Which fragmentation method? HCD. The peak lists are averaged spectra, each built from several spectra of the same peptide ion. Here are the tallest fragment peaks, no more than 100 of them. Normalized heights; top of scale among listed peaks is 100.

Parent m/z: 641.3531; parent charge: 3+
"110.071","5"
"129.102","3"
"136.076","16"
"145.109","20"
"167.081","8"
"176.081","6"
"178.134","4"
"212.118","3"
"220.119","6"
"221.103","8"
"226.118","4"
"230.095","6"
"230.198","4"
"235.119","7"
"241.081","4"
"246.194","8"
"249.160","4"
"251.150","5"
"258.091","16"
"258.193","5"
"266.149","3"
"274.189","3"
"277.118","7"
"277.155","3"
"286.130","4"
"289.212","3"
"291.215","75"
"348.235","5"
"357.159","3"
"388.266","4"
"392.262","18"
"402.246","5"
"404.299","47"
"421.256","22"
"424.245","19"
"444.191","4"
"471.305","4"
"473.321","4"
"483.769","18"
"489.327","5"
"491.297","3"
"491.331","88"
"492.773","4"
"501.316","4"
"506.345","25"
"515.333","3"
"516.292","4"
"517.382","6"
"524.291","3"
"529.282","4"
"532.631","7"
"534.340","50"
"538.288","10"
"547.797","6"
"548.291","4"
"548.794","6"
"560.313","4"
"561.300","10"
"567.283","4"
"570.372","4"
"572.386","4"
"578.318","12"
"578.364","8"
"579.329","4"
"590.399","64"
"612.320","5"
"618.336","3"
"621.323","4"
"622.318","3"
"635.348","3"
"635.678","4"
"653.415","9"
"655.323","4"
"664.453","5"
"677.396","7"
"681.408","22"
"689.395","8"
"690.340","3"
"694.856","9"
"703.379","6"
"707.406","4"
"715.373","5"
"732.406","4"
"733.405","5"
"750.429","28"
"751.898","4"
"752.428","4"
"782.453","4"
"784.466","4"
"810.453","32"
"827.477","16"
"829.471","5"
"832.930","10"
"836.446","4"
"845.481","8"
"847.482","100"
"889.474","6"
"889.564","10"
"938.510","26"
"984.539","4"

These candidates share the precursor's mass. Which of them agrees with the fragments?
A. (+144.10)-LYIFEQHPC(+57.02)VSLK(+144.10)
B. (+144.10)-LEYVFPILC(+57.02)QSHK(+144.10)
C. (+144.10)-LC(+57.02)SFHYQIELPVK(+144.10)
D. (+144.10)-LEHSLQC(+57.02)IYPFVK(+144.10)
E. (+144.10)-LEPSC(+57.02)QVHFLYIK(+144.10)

Answer: A, (+144.10)-LYIFEQHPC(+57.02)VSLK(+144.10).

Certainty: very strong
Ions assigned: y1 at 291.215 | y2 at 404.299 | y3 at 491.331 | y4 at 590.399 | y5 at 750.429 | y6 at 847.482 | y6^2 at 424.245 | y7 at 984.539 | y7^2 at 492.773 | y9^2 at 621.323 | y10^2 at 694.856 | y12^2 at 832.930 | b1 at 258.193 | b2 at 421.256 | b3 at 534.340 | b4 at 681.408 | b5 at 810.453 | b6 at 938.510 | b7^2 at 538.288 | y1-NH3 at 274.189 | y3-H2O at 473.321 | y4-H2O at 572.386 | y5-NH3 at 733.405 | y6-H2O at 829.471 | y7-H2O^2 at 483.769 | y8-H2O^2 at 547.797 | y8-NH3^2 at 548.291 | y9-H2O^2 at 612.320 | b7-H2O^2 at 529.282 | a1 at 230.198 | a3 at 506.345 | a4 at 653.415 | a5 at 782.453 | prec-H2O^3 at 635.348 | prec-NH3^3 at 635.678 | int PC(+57.02)-CO at 230.095 | int HP at 235.119 | int YI-CO at 249.160 | int PC(+57.02) at 258.091 | int FE at 277.118 | int YI at 277.155 | int PC(+57.02)V at 357.159 | int PC(+57.02)VS at 444.191 | H immonium at 110.071 | Y immonium at 136.076 | intact tag at 145.109